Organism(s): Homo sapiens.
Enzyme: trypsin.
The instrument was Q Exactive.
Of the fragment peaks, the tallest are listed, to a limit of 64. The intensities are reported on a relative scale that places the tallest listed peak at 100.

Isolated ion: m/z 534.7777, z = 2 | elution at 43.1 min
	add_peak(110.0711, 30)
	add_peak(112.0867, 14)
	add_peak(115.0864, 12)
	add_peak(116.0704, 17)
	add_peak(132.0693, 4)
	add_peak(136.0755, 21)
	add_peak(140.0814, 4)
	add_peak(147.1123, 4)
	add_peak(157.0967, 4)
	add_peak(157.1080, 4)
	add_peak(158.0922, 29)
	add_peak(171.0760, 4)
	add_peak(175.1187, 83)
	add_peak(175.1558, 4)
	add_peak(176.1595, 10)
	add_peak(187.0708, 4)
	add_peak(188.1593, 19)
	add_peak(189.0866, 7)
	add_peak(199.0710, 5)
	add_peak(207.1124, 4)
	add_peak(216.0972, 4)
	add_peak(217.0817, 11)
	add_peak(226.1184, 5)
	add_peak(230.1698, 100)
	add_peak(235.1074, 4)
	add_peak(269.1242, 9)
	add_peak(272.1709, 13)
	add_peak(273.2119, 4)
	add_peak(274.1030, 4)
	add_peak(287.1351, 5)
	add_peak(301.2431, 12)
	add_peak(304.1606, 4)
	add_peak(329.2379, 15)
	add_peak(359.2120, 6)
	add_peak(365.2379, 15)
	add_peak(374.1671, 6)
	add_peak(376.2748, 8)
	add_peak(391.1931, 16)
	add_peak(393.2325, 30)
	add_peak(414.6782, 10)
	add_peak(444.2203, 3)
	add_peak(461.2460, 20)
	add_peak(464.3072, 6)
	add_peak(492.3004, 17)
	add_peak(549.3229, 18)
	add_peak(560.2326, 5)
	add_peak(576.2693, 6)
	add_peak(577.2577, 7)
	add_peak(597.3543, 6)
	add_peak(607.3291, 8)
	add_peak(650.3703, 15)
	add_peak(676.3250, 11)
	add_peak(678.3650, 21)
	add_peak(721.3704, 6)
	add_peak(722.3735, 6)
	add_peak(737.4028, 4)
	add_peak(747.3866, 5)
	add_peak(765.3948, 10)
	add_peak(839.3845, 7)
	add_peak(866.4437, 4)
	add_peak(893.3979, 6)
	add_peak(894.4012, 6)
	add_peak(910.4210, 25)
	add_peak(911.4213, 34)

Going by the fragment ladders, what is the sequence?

At charge 2+, a precursor m/z of 534.7777 gives a neutral mass of 1067.541 Da.

From the C-terminus, the y series, with water plus one proton (19.018) as its origin:
y1 175.1187: +156.1009 = R
y2 304.1606: +129.0419 = E
y3 391.1931: +87.0325 = S
y? 577.2577: +186.0646 = perhaps W, or A + D, or E + G (order unknown)
y? 676.3250: +99.0673 = V
Intact peptide (MH+) less the final y ion: 392.22 = Y with the terminal +229.16

Series: b; read from: N-terminus; start: a proton (1.007):
b1 393.2325: +392.2252 = Y with the terminal +229.16
b2 492.3004: +99.0679 = V
b3 549.3229: +57.0225 = G
b4 678.3650: +129.0421 = E
b5 765.3948: +87.0298 = S
Last b ion to whole peptide (MH+, less water): 285.14 = perhaps E + R, or V + W (order unknown)

Calculated mass 1067.545 Da; matched peptide [TMT6plex]-YVGESER.

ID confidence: 0.99
Explained peaks:
immonium R-NH3: 112.09
immonium Y: 136.08
y1-H2O: 157.11
y1-NH3: 158.09
y1: 175.12
tag ion: 230.17
internal GES: 274.10
y2-NH3: 287.14
y2: 304.16
a1: 365.24
y3-NH3: 374.17
y3: 391.19
b1: 393.23
a2: 464.31
b2: 492.30
b3: 549.32
y5-NH3: 560.23
y5: 577.26
a4: 650.37
y6: 676.33
b4: 678.37
a5: 737.40
b5-H2O: 747.39
b5: 765.39